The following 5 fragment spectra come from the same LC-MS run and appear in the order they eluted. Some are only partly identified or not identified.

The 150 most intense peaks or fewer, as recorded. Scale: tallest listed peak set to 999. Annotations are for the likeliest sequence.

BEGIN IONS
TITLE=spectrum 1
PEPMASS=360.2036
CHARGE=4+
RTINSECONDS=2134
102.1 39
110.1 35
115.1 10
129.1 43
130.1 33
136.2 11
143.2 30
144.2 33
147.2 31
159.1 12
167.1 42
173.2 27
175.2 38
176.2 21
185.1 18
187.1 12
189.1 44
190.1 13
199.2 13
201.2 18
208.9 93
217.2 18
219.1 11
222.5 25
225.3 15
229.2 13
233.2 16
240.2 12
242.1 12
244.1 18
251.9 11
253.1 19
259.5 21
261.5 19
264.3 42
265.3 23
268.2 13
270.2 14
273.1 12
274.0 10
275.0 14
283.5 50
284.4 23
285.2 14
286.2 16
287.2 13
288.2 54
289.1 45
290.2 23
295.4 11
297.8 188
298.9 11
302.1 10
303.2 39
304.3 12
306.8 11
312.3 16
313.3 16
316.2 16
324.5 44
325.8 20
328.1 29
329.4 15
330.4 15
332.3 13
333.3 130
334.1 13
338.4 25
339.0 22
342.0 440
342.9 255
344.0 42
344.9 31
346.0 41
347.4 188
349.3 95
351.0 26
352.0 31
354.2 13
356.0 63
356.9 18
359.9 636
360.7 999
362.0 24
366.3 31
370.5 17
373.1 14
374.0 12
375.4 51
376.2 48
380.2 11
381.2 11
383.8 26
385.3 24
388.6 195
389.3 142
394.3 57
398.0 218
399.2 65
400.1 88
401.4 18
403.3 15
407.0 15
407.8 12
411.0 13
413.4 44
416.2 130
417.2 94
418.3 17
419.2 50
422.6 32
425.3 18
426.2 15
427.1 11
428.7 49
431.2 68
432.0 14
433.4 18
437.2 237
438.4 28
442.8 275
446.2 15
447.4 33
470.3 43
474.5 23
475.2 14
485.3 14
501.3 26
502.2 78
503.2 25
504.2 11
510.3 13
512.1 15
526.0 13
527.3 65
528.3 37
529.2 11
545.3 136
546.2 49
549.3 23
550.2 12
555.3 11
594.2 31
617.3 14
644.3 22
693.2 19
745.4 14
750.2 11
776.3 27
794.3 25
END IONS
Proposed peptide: unassigned

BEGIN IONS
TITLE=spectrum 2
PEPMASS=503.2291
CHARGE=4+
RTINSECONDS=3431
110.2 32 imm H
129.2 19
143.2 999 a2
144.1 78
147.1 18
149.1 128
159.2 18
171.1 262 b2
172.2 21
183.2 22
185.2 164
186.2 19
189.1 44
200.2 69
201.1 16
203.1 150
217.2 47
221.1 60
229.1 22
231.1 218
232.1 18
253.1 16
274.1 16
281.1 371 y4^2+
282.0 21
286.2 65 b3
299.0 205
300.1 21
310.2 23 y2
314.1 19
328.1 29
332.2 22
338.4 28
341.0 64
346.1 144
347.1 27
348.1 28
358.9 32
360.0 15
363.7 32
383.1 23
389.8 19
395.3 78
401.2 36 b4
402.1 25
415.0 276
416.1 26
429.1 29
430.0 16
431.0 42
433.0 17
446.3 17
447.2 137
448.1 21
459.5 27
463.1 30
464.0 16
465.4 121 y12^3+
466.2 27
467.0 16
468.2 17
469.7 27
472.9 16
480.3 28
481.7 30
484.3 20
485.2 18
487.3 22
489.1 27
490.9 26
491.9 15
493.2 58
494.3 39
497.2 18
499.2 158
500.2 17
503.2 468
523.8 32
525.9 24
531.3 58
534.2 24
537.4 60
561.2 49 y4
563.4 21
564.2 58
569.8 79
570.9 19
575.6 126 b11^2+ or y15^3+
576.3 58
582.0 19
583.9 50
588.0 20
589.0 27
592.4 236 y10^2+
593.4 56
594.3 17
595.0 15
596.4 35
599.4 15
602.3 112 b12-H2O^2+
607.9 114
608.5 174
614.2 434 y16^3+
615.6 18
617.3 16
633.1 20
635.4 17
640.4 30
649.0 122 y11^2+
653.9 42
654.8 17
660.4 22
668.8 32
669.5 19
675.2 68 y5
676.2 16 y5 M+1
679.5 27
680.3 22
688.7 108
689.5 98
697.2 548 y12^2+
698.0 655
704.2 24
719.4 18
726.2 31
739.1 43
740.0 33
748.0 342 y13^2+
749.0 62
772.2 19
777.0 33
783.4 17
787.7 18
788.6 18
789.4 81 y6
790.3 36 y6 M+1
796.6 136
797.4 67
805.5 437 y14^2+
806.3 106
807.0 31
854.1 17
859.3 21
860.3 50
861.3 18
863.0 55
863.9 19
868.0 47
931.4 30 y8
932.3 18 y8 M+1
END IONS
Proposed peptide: GLDDDTPLHDAANNGH[Carbamidomethyl]YK
How sure: 65%
Next best: GLDDDTPLHDAANNGHYK[Carbamidomethyl] (confidence 5%)
Too few site-determining ions to place the modification firmly.

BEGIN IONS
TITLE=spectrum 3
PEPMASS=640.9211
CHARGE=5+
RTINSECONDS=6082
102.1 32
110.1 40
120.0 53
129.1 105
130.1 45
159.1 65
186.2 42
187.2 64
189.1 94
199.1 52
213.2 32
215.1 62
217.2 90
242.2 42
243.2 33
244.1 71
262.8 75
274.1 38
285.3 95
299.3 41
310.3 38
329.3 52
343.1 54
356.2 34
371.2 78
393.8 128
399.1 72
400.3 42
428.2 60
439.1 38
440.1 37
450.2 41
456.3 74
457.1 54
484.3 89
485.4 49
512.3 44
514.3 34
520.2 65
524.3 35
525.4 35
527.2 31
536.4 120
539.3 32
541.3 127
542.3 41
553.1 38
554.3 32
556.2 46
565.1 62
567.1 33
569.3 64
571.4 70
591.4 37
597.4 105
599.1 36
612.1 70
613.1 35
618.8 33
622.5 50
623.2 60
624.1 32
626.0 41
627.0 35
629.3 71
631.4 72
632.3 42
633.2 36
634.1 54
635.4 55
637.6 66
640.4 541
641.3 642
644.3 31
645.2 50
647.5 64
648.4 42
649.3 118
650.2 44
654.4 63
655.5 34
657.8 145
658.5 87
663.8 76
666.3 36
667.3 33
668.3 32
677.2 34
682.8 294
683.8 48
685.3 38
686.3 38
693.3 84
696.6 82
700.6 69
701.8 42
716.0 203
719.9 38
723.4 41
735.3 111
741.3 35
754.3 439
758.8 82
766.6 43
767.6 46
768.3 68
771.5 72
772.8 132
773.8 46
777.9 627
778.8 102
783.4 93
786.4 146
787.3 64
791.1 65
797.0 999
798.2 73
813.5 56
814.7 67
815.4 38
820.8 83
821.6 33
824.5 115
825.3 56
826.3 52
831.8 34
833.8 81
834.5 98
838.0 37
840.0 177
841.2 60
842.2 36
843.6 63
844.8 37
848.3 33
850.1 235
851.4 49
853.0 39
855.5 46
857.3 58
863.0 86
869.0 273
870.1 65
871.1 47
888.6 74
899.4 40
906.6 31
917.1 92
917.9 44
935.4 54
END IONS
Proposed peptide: no peptide assigned

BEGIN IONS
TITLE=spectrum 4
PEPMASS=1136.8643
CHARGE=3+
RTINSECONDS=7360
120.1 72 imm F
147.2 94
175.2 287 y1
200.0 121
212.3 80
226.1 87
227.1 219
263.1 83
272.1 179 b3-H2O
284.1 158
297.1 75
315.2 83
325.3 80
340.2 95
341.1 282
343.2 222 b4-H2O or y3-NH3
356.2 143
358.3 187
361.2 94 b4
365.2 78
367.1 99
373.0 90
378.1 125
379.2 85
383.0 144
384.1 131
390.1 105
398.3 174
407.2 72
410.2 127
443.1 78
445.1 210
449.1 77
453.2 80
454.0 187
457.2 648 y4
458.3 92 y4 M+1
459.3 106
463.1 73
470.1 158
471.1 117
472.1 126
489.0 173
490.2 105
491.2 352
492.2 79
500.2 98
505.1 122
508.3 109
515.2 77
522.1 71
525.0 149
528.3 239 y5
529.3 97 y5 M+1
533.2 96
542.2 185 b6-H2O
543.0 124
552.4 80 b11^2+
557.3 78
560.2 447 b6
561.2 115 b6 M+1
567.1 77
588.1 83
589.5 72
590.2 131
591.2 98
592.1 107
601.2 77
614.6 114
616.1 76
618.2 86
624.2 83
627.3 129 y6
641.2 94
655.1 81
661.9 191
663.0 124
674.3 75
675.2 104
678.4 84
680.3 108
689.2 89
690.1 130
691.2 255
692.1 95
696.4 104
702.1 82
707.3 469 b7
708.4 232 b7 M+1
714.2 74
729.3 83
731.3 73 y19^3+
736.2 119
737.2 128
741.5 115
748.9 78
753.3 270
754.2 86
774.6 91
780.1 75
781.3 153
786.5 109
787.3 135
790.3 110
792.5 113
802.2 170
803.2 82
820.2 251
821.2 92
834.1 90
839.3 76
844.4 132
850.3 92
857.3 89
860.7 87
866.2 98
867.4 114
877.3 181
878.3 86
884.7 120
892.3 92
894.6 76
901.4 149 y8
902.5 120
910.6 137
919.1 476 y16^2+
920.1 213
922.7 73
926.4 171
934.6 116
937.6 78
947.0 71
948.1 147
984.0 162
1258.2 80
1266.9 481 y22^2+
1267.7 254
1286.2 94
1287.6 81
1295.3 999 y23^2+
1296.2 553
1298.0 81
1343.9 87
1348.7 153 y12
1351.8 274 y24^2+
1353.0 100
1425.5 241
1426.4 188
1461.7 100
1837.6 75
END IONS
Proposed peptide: N[Deamidated]SSAQAFLGPENPEEPYLDGINYNC[Carbamidomethyl]VAPGKR
How sure: 98%
Modified residues: deamidation on N1 and carbamidomethylation on C25; Calculated mass: 3407.5728 Da; Intensity explained: 29%; Backbone bonds with an ion: 14 of 30; Protein: Structural maintenance of chromosomes protein 1A (Smc1a, Q9CU62)

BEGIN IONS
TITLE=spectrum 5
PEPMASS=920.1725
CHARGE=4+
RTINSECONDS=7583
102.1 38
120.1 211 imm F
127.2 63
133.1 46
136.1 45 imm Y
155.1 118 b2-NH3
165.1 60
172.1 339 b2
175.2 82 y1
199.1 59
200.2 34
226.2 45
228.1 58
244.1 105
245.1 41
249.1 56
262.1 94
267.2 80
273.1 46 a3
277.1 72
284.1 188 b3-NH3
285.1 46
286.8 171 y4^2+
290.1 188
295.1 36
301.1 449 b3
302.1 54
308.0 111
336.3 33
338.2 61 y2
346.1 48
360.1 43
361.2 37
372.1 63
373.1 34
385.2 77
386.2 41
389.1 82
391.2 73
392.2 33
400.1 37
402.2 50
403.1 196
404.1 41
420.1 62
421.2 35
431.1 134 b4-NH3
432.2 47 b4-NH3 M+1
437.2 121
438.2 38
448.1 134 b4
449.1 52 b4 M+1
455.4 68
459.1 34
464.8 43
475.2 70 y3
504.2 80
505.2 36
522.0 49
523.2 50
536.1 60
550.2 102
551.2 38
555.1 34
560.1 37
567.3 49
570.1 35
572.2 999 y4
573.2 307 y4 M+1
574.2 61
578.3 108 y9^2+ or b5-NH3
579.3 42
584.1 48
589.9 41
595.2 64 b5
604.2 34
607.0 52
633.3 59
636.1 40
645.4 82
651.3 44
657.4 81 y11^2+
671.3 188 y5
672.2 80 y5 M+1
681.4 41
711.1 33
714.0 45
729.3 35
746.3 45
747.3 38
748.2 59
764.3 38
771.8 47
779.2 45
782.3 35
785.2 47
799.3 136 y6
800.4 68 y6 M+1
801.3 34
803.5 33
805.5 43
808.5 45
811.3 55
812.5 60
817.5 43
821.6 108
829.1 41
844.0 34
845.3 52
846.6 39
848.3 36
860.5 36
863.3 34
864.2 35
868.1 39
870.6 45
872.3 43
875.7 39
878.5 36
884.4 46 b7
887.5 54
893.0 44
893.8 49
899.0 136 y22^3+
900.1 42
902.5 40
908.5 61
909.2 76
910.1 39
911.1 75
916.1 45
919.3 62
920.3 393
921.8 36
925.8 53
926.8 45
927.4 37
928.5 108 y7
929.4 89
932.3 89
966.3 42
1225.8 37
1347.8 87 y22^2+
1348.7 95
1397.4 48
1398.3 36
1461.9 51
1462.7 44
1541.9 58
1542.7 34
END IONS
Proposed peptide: GNEFFC[Carbamidomethyl]EVDEDYIQDKFNLTGLNEQVPHYR via the M+1 peak
How sure: 85%
Modified residues: carbamidomethylation on C6; Calculated mass: 3675.6576 Da; Intensity explained: 40%; Backbone bonds with an ion: 14 of 29

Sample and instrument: Species: Mus musculus. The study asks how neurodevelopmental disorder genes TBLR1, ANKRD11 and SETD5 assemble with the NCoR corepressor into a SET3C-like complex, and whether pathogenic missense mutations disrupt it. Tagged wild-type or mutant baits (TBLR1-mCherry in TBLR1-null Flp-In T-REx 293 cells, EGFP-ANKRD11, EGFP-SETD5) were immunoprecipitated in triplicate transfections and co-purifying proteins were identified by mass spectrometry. Sample conditions: material: cells; treatment: bait: wild-type EGFP-ANKRD11. The enzyme used for digestion was trypsin. The technique used to fragment the peptides was HCD. Low-resolution MS/MS; allow 0.5 m/z on fragment masses.